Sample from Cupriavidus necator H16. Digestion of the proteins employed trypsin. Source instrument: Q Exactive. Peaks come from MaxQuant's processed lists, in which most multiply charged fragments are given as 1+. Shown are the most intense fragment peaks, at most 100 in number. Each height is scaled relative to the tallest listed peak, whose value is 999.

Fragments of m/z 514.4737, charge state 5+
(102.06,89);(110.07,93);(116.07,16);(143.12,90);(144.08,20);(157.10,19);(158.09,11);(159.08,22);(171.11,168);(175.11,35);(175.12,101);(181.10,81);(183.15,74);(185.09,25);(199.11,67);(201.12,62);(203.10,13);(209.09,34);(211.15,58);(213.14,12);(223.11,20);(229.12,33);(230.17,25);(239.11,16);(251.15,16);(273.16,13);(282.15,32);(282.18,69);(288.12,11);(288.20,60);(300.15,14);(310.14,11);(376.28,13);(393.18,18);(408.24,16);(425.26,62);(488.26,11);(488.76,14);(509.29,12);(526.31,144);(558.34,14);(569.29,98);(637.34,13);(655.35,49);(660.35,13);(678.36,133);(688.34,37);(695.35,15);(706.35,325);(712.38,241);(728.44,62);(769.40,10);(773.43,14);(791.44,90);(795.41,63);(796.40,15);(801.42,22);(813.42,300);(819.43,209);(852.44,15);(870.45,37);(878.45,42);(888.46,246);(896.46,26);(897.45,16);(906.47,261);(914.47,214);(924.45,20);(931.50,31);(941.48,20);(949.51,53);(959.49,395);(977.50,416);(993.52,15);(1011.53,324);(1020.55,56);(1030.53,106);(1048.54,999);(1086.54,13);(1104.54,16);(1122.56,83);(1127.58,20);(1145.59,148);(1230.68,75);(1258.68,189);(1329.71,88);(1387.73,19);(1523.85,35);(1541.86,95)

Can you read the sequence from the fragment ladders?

For precursor m/z 514.4737 and charge 5+: neutral mass 2567.332 Da.

The y-ion series, read from the C-terminus, with a start of 19.018 (water plus a proton):
y1 175.12: +156.10 = R
y2 288.20: +113.08 = L/I
y3 425.26: +137.06 = H
y4 526.31: +101.05 = T
y5 655.35: +129.04 = E
y6 712.38: +57.03 = G
y7 813.42: +101.04 = T
y8 914.47: +101.05 = T
y9 1011.53: +97.06 = P
Between the last y ion and the whole peptide (MH+): 1556.81 = an unread stretch

b ladder from the N-terminus, baseline proton = 1.007:
b? 569.29: +568.28 = an unread stretch
b? 706.35: +137.06 = H
b? 819.43: +113.08 = L/I
b? 906.47: +87.04 = S
b? 977.50: +71.03 = A
b? 1048.54: +71.04 = A
b? 1145.59: +97.05 = P
b? 1258.68: +113.09 = L/I
b? 1329.71: +71.03 = A

From b 1329.71, y 1011.53 and the neutral mass: 228.11 = possibly D + L/I, or E + V, or M + P (order not shown)

Combined: <gap 568.28>HLSAAPLA<gap 228.11>PTTGETHLR. These steps give only the mass of each gap. Any L could be I.

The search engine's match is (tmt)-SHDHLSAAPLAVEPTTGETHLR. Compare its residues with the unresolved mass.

The gap of 568.28 is (tmt)-SHD, calculated 568.281.
The gap of 228.11 is VE, calculated 228.111.
Its calculated mass is 2567.330 Da, and the precursor gives 2567.332.

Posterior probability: 99%
Ion assignments: 102.06 [imm E], 110.07 [imm H], 143.12 [internal-AV-CO], 158.09 [y1-NH3], 159.08 [internal-SA], 171.11 [internal-AV], 175.11 [internal-TT-CO], 175.12 [y1], 181.10 [internal-PT-H2O], 183.15 [internal-PL-CO], 185.09 [internal-TT-H2O], 199.11 [internal-PT], 201.12 [internal-LS], 203.10 [internal-TT], 211.15 [internal-PL], 213.14 [y3²⁺], 229.12 [internal-VE], 230.17 [tag ion], 239.11 [internal-TH], 251.15 [internal-HL], 282.15 [internal-AVE-H2O], 282.18 [internal-APL], 288.12 [internal-TGE], 288.20 [y2], 300.15 [internal-AVE], 408.24 [y3-NH3], 425.26 [y3], 509.29 [y4-NH3], 526.31 [y4], 569.29 [b3], 637.34 [y5-H2O], 655.35 [y5], 678.36 [a4], 688.34 [b4-H2O], 695.35 [y6-NH3], 706.35 [b4], 712.38 [y6], 791.44 [a5], 795.41 [y7-H2O], 796.40 [y7-NH3], 801.42 [b5-H2O], 813.42 [y7], 819.43 [b5], 888.46 [b6-H2O], 896.46 [y8-H2O], 897.45 [y8-NH3], 906.47 [b6], 914.47 [y8], 949.51 [a7], 959.49 [b7-H2O], 977.50 [b7], 993.52 [y9-H2O], 1011.53 [y9], 1020.55 [a8], 1030.53 [b8-H2O], 1048.54 [b8], 1122.56 [y10-H2O], 1127.58 [b9-H2O], 1145.59 [b9], 1230.68 [a10], 1258.68 [b10], 1329.71 [b11]